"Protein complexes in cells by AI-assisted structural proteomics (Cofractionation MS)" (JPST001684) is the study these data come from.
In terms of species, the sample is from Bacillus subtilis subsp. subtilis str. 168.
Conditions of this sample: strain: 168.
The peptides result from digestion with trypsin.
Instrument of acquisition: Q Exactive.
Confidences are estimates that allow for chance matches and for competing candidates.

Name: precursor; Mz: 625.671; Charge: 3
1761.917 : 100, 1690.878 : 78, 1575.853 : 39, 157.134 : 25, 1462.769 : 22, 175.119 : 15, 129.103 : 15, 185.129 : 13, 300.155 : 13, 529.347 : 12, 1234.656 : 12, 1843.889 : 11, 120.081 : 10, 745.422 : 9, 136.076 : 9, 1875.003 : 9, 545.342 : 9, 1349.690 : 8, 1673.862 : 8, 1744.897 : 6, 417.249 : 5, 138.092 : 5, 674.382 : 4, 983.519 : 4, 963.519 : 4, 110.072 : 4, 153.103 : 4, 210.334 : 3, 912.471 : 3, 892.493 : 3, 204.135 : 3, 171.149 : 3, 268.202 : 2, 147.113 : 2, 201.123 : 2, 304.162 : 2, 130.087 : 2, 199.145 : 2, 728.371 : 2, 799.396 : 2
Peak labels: 175.119 -> y_1 +R | 304.162 -> y_2 +E | 417.249 -> y_3 +L | 545.342 -> y_4 +K | 674.382 -> y_5 +E | 745.422 -> y_6 +A | 892.493 -> y_7 +F | 963.519 -> y_8 +A | 1234.656 -> y_10 +RD | 1349.690 -> y_11 +D | 1462.769 -> y_12 +L | 1575.853 -> y_13 +L | 1690.878 -> y_14 +D | 1761.917 -> y_15 +A | 185.129 -> b_2 +IA | 300.155 -> b_3 +D | 983.519 -> b_9 | 1673.862 -> y_14-NH3 | 1744.897 -> y_15-NH3 | 157.134 -> a_2 | 1875.003 -> precursor | 120.081 -> imm. F
Assignment: IADLLDRDAFAEKLER (0.99)
Modified residues: none | Formula: C82H135N23O27 | Matched intensity: 82% | Bonds covered: 14 of 15 | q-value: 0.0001 | Species: Bacillus subtilis | Residues the ladder does not order: R7-D8